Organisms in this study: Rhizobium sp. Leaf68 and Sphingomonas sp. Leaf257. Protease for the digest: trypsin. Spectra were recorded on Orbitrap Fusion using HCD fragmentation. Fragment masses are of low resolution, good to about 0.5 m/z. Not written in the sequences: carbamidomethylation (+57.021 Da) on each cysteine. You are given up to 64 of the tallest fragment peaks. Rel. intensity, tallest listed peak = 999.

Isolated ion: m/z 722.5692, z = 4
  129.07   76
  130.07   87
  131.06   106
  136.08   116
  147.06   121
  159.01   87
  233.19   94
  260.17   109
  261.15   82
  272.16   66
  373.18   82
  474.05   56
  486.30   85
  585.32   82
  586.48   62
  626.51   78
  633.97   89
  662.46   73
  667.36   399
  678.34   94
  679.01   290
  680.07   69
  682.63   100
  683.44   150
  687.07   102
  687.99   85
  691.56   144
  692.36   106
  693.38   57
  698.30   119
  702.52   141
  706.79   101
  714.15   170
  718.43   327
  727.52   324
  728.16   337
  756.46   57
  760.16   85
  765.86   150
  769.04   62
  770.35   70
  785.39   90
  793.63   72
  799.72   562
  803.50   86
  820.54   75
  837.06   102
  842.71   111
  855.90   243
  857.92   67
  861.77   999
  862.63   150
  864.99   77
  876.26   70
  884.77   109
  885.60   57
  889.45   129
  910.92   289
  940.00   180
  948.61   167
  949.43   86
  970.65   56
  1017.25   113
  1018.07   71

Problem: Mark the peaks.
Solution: 129.07: y1-H2O; 130.07: y1-NH3; 147.06: y1; 159.01: b2; 260.17: y2; 373.18: y3-H2O; 474.05: b5-H2O; 633.97: y11++; 691.56: y12++; 718.43: parent-H2O++++; 727.52: y18+++; 765.86: y19+++; 799.72: y20+++; 820.54: y14++; 842.71: y21+++; 861.77: y22+++; 884.77: y15++; 889.45: b15++; 948.61: y16++; 1017.25: y17++

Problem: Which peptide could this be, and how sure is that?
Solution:
1) GTM[Oxidation]GETDFHQQEEDRFAAETAEMLK, probability 98%